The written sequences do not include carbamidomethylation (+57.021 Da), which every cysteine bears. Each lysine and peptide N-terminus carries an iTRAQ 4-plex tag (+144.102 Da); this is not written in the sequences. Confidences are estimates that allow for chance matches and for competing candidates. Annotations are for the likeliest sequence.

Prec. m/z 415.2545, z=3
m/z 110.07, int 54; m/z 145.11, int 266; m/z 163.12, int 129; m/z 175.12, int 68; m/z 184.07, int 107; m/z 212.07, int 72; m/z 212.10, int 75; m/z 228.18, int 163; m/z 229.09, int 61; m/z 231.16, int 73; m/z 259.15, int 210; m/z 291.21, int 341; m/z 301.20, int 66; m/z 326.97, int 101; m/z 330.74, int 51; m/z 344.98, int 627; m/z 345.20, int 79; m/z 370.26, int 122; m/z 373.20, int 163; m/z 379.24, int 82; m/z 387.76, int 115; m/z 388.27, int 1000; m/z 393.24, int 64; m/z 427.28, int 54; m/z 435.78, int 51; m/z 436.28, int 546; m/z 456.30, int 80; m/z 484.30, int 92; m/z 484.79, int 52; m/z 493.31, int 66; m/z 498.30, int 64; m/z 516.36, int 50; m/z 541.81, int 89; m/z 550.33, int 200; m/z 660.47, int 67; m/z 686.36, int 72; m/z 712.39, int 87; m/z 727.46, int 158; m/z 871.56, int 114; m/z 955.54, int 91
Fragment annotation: 291.21 y1 +K, 388.27 y2 +P, 660.47 y3 +K, 330.74 y3++, 387.76 y4++ +N, 871.56 y5 +P, 436.28 y5++, 493.31 y6++ +N, 259.15 b1 +N, 373.20 b2 +N, 370.26 y2-H2O, 379.24 y4-NH3++, 484.79 y6-NH3++, 231.16 a1, 345.20 a2, 212.10 internal-NP, 484.30 internal-PNK, 145.11 cleaved tag
Possible peptides:
- NNPNKPK 99%
Mods: only the fixed ones
Monoisotopic mass: 1242.7410 Da
Mass error: +0.5 ppm
Matched intensity: 58%
Bond coverage: 6 of 6
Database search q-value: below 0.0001
Organism: Mus musculus
Residues whose order the peaks leave open: none

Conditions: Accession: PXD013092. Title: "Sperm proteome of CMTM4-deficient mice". The sample originates from Mus musculus. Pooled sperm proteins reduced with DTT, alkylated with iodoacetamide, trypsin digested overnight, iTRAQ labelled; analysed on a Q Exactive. Protein cleavage by trypsin. For these measurements the instrument was Q Exactive.